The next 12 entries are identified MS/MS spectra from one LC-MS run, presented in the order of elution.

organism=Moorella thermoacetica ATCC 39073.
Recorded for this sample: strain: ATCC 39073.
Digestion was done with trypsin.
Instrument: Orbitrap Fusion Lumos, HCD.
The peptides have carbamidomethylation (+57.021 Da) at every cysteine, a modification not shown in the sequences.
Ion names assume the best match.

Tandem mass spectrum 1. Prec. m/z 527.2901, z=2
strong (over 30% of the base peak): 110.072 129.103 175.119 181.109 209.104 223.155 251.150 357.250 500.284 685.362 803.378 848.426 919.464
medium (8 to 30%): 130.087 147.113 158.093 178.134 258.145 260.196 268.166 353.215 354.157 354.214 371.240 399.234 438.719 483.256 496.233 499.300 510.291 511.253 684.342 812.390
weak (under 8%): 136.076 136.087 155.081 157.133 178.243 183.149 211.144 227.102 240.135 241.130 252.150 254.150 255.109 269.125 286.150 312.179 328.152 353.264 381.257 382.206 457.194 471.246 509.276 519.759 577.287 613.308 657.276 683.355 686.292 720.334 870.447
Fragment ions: imm(H) (110.072) | y1 (175.119) | y6 (812.390) | b3-H2O (353.215) | y1-NH3 (158.093) | y5 (683.355) | y2 (312.179)
Sequence: LKEEIEHR (highly likely)
Precursor neutral mass: 1052.566 Da | Order not shown by the fragments: L1-K2, E4-E6

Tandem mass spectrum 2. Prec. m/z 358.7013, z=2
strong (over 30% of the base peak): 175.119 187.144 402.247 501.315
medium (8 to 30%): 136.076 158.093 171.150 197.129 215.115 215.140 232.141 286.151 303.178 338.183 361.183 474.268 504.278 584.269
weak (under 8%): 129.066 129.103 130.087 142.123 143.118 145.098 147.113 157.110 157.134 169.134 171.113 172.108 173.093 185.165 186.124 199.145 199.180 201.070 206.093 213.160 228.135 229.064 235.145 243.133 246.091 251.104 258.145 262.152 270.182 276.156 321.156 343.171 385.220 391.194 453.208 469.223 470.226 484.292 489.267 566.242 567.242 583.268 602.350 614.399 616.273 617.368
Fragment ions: a2 (143.118) | b3 (228.135) | y1-H2O (129.103) | y1 (147.113) | y5 (489.267) | b2 (171.113) | y1-NH3 (130.087)
Sequence: GIGGGDLK (highly likely)
Precursor neutral mass: 715.388 Da | Order not shown by the fragments: G1-I2, G4-L7

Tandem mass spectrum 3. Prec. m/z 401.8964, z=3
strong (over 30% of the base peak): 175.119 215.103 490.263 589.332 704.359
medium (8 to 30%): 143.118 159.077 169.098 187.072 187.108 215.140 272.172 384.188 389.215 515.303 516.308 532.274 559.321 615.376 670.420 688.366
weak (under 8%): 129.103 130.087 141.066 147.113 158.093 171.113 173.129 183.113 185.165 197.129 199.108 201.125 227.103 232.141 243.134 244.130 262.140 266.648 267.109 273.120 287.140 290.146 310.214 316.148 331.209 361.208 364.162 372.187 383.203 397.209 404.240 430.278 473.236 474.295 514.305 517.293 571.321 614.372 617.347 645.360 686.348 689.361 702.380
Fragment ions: a2 (143.118) | y6 (670.420) | b2 (171.113) | y2 (262.140) | y1 (147.113) | y1-H2O (129.103) | y1-NH3 (130.087) | y4 (474.295) | y7 2+ (404.240) | y9 2+ (517.293) | b4 (397.209) | y2-H2O (244.130) | y3 (361.208)
Sequence: VAPEHPVLVDK (highly likely)
Precursor neutral mass: 1202.667 Da | Order not shown by the fragments: V1-A2, P3-E4, P6-V7
Another precursor seems to contribute: LEEVVGR (2+), giving y1 (175.119) | y2 (232.141) | b2 (243.134) | y3 (331.209) | y4 (430.278) | y5 (559.321) | y6 (688.366)

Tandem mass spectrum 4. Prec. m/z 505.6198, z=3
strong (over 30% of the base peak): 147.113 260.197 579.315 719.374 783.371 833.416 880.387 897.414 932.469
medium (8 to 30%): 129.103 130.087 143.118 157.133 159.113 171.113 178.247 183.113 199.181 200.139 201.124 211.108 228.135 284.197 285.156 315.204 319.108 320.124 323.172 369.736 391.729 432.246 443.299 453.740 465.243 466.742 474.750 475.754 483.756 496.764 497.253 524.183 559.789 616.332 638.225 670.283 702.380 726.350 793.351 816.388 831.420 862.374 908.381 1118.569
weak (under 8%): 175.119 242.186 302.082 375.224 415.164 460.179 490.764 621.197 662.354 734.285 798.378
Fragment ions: y9 (932.469) | y1 (147.113) | y7 (702.380) | y1-H2O (129.103) | a2 (143.118) | b2 (171.113) | y11 (1118.569) | y8 (831.420) | y9 2+ (466.742) | y1-NH3 (130.087) | y11 2+ (559.789) | y2-H2O (200.139) | y3 (315.204) | b3 (284.197) | y4 (443.299) | y2-NH3 (201.124) | y12 2+ (616.332)
Sequence: VALLSVTEGSDKPAK (almost certain)
Precursor neutral mass: 1513.838 Da | Order not shown by the fragments: V1-A2, S5-V6, G9-D11, P13-A14
Another precursor seems to contribute: INGM(ox)FGDIK (2+), giving b2 (228.135) | y2 (260.197) | b3 (285.156) | y3 (375.224) | y4 (432.246) | y5 (579.315) | y6 (726.350) | y7 (783.371) | y8 (897.414)

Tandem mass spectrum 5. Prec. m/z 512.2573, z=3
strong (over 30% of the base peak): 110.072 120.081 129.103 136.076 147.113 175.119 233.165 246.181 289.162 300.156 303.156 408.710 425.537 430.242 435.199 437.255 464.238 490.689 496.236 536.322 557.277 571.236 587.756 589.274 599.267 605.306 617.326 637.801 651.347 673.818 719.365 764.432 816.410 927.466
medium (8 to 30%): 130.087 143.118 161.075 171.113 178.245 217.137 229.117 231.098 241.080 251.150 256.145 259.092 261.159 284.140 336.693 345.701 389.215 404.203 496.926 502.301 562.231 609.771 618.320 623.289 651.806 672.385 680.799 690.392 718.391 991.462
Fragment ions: y4 (430.242) | y12 3+ (425.537) | a2 (233.165) | y12 2+ (637.801) | imm(F) (120.081) | y11 2+ (589.274) | y10 2+ (496.236) | y1 (175.119) | y11-CH4SO 2+ (557.277) | y10-CH4SO 2+ (464.238) | y10-CH4SO (927.466) | y10 (991.462) | y7 (672.385) | y7 2+ (336.693) | b2 (261.159)
Sequence: FLPWGM(ox)DGGKPGTR (highly likely)
Precursor neutral mass: 1533.750 Da | Order not shown by the fragments: F1-L2, G5-D7, G8-K10, P11-T13

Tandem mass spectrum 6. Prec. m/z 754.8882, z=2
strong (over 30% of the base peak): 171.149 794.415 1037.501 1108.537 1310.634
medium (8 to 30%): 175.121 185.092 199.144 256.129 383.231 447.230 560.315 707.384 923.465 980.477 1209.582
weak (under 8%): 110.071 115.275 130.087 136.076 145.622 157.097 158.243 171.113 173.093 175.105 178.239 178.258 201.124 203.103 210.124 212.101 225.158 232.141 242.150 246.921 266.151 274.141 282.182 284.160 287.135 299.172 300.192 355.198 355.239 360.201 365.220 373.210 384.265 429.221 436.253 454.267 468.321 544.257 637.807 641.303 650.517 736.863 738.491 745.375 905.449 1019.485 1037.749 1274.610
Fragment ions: y10 (1037.501) | y11 (1108.537) | y13 (1310.634) | a2 (171.149) | y7 (794.415) | y12 (1209.582) | y9 (980.477) | b2 (199.144) | y4 (447.230) | y6 (707.384) | y5 (560.315) | TT-H2O internal (185.092) | y8 (923.465) | TTA-H2O internal (256.129) | y1 (175.121) | b4-H2O (383.231) | b3-H2O (282.182) | y2 (232.141) | VTTA internal (373.210) | y10-H2O (1019.485) | y3 (360.201) | b3 (300.192) | b5-H2O (454.267) | VT internal (201.124) | TT internal (203.103) | y8-H2O (905.449) | y4-H2O (429.221) | TA internal (173.093) | TTA internal (274.141) | TAGG internal (287.135)
Sequence: VVTTAGGESFLSQGR (almost certain)
Precursor neutral mass: 1507.762 Da | Order not shown by the fragments: none

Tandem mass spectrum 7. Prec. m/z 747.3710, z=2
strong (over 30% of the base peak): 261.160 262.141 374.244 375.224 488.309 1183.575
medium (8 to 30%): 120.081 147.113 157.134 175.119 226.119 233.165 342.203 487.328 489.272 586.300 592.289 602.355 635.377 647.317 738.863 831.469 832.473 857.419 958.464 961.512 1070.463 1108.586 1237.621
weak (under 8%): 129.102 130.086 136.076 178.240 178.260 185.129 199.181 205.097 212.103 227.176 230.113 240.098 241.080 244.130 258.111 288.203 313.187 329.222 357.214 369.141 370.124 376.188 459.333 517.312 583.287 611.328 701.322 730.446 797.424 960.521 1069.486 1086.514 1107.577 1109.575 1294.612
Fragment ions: precursor-NH3 2+ (738.863) | y7 (831.469) | imm(F) (120.081) | y1 (175.119) | b2-H2O (240.098) | y8 (960.521) | y4 (517.312) | b2-NH3 (241.080) | b3-NH3 (370.124) | b2 (258.111) | y2 (288.203) | y9 (1107.577) | a2 (230.113) | b3-H2O (369.141)
Sequence: QEEFESNLQTLR (highly likely)
Precursor neutral mass: 1492.727 Da | Order not shown by the fragments: Q1-E2, S6-L8, Q9-T10

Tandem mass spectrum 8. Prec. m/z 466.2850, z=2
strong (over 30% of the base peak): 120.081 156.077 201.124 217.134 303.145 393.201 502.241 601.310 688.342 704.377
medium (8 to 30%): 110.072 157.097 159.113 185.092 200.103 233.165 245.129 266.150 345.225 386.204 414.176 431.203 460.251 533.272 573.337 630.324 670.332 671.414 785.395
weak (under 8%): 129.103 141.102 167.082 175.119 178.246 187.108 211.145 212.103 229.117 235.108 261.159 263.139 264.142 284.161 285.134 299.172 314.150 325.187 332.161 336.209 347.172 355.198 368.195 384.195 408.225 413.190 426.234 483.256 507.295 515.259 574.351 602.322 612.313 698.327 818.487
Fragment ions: imm(F) (120.081) | y6 (671.414) | a2 (233.165) | y6 2+ (336.209) | y1-H2O (129.103) | y5 (574.351) | b2 (261.159) | y7 (818.487)
Sequence: IFPNLTVK (highly likely)
Precursor neutral mass: 930.555 Da | Order not shown by the fragments: N4-K8

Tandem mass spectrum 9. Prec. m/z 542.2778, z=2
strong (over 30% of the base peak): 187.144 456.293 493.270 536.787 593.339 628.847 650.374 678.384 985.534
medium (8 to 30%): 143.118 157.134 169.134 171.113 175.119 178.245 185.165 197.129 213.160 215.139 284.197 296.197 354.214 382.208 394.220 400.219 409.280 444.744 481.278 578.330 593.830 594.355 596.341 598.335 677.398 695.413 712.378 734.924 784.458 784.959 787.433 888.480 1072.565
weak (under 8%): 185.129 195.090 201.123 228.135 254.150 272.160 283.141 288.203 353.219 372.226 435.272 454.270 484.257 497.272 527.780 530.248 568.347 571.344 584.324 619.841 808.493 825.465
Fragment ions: y1 (175.119) | y5 (712.378) | y4 (598.335) | y6 (825.465) | y3 (435.272) | y2 (288.203)
Sequence: EEINYFIR (highly likely)
Precursor neutral mass: 1082.541 Da | Order not shown by the fragments: none
Another precursor seems to contribute: TLGGAPVVIVALSPTHGHPALR (4+), giving b2 (215.139) | b3 (272.160) | b5 (400.219) | y4 (456.293) | b6 (497.272) | b7 (596.341) | y6 (650.374) | b8 (695.413) | y7 (787.433) | b9 (808.493) | y8 (888.480) | y9 (985.534) | y10 (1072.565)

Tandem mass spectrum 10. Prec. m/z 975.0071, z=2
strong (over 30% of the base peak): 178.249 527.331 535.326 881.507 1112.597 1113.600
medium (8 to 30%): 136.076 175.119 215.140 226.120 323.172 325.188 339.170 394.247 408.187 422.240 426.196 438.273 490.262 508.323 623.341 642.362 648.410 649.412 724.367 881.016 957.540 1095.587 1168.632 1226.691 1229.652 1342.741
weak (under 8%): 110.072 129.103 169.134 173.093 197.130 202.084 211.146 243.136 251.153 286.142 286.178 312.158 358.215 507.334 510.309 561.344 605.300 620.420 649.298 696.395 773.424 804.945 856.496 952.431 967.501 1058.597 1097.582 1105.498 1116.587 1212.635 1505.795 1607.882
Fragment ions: y5 (527.331) | y12 (1229.652) | y13 (1342.741) | y9 (957.540) | y1 (175.119) | y6 (642.362) | imm(Y) (136.076) | b4-H2O (426.196) | a2 (215.140) | b3-H2O (339.170) | y11-H2O (1097.582) | y10 (1058.597) | y12-NH3 (1212.635) | y8 (856.496) | b2 (243.136) | y5-NH3 (510.309) | y14 (1505.795)
Sequence: EINSYLNGTTTIDPAALR (almost certain)
Precursor neutral mass: 1948.000 Da | Order not shown by the fragments: E1-I2, N3-S4, N7-G8, T11-I12, P14-L17

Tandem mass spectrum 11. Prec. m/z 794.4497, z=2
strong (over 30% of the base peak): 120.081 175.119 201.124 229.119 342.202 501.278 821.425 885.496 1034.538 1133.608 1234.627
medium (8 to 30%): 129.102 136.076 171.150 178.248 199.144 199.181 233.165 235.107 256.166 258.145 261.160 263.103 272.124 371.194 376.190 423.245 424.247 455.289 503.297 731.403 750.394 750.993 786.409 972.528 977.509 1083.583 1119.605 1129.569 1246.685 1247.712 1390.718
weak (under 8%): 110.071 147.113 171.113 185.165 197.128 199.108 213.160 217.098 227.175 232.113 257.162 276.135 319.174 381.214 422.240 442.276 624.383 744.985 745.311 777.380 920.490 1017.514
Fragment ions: y10 (1034.538) | b3 (342.202) | y11 (1133.608) | b2 (229.119) | a2 (201.124) | y7 (821.425) | y1 (175.119) | y9 (977.509) | b12-H2O (1119.605) | b4 (455.289) | y12 (1246.685) | imm(Y) (136.076) | y6 (750.394) | IL-CO internal (199.181) | y8 (920.490) | IV-CO internal (185.165) | IL internal (227.175) | VA internal (171.113) | IV internal (213.160) | y10-NH3 (1017.514)
Sequence: DILIVGGVAANNYLR (almost certain)
Precursor neutral mass: 1586.885 Da | Order not shown by the fragments: D1-I2, A10-L14
Another precursor seems to contribute: VVGVDFSPAMLQVAR (2+), giving b2 (199.144) | b3 (256.166) | y8 (885.496) | y9 (972.528) | y11 (1234.627) | y13 (1390.718)

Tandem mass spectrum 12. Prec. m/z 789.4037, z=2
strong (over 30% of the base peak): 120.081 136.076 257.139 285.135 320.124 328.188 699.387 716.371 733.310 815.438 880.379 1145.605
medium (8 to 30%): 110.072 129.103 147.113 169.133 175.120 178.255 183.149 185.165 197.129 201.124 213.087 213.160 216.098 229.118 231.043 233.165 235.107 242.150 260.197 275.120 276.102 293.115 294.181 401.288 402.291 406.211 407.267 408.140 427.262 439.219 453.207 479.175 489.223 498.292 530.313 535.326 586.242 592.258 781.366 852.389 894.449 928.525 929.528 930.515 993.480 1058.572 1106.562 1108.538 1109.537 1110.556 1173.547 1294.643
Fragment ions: imm(F) (120.081) | y10 (1145.605) | b3 (320.124) | y8 (930.515) | y1-H2O (129.103) | y1 (147.113) | y9 (1058.572) | y2 (260.197)
Sequence: GDFLSQEEIDALLK (highly likely)
Precursor neutral mass: 1576.793 Da | Order not shown by the fragments: G1-F3, E7-L12